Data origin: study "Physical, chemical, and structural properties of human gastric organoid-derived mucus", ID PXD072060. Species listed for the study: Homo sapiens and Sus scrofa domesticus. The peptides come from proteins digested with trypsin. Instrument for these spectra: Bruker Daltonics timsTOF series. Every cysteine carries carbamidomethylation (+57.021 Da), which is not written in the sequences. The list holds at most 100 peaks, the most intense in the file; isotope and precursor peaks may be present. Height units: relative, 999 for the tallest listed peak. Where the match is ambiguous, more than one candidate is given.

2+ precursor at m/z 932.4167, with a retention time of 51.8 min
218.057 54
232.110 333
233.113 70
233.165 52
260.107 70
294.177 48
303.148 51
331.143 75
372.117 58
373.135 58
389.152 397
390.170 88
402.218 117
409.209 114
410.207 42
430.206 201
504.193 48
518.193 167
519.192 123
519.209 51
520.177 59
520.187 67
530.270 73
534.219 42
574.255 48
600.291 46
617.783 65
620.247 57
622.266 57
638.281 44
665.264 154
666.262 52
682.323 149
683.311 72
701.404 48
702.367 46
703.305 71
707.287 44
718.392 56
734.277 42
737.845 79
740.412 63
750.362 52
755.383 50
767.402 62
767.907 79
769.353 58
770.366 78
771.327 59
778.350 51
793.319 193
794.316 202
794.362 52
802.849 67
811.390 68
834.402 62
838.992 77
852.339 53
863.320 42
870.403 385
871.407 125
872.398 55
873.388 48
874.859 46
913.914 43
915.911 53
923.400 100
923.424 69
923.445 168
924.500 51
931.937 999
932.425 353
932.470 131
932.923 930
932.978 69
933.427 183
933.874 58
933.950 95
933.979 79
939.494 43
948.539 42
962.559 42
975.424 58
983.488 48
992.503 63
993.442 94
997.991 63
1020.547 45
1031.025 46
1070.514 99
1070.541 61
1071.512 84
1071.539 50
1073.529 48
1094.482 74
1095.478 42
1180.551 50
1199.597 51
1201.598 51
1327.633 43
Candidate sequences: {"CVEEFQSLTSCLDFK as its M+1 isotope": "60%", "CVEEFQ[Deamidated]SLTSCLDFK": "25%"}
Protein: Apolipoprotein M (APOM, Q2LE37) | Residues: 157-171 | Neutral mass: 1862.819 Da (M+1 peak)
Fragment annotation for the leading candidate:
232.11: a2
233.11: a2 M+1
260.11: b2
294.18: y2
389.15: b3
409.21: y3
518.19: b4
519.19: b4 M+1
534.22: EEFQ internal
665.26: b5
666.26: b5 M+1
682.32: y5
737.85: y12^2+
769.35: y6
793.32: b6
794.32: b6 M+1
863.32: b7-NH3
870.40: y7
871.41: y7 M+1
923.40: parent-NH3^2+
975.42: b8-H2O
983.49: y8
993.44: b8
1070.51: y9
1071.51: y9 M+1
1094.48: b9
1095.48: b9 M+1
1180.55: y10-H2O
1327.63: y11-H2O